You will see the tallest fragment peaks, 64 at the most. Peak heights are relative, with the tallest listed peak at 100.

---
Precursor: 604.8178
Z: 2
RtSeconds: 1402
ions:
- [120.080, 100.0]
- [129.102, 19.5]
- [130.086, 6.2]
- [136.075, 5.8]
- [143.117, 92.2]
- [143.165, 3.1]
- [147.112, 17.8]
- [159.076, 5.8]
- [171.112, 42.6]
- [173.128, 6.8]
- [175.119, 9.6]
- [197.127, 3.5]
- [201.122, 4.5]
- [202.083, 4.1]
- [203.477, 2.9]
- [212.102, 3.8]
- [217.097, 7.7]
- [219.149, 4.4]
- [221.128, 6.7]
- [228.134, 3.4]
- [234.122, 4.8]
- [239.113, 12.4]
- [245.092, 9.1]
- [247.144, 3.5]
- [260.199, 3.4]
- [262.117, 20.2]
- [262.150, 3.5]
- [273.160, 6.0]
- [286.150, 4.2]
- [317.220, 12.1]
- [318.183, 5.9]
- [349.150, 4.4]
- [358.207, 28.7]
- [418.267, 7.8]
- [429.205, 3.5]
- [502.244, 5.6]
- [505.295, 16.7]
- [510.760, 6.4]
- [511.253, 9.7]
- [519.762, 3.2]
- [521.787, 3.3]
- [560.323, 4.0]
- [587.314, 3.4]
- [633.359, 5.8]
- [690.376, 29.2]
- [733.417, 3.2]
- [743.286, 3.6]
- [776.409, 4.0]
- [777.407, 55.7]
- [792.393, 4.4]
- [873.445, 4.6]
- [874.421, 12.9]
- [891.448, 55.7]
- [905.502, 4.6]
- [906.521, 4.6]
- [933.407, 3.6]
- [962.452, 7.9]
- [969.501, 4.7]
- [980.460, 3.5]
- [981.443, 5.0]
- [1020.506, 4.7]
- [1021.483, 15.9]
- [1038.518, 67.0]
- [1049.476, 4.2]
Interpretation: AVFNSGQSTGLK (confidence 99%)
Modifications: none
Formula: C52H85N15O18
Bonds covered: 10 of 11
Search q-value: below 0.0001
Organism: Caenorhabditis elegans
Precursor neutral mass: 1207.621 Da
Explained peaks: imm(F) at 120.080, y1-H2O at 129.102, y1-NH3 at 130.086, a2 at 143.117, y1 at 147.112, internal TG at 159.076, b2 at 171.112, internal NS at 202.083, internal VF-CO at 219.149, internal FN-CO at 234.122, internal VF at 247.144, y2 at 260.199, internal FN at 262.117, y3 at 317.220, b3 at 318.183, internal FNS at 349.150, y4 at 418.267, y5 at 505.295, y10-H2O^2+ at 510.760, y10-NH3^2+ at 511.253, y10^2+ at 519.762, y6 at 633.359, y7 at 690.376, y8 at 777.407, y9-H2O at 873.445, y9 at 891.448, y10-H2O at 1020.506, y10-NH3 at 1021.483, y10 at 1038.518

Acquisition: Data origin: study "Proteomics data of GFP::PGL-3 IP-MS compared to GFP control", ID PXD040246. The sample comes from Caenorhabditis elegans. Conditions of this sample: material: embryos; treatment: heat stress (26 °C); extract: GFP-Trap immunoprecipitation. Proteolysis: trypsin. Acquisition details: instrument Orbitrap Exploris 480, fragmentation HCD.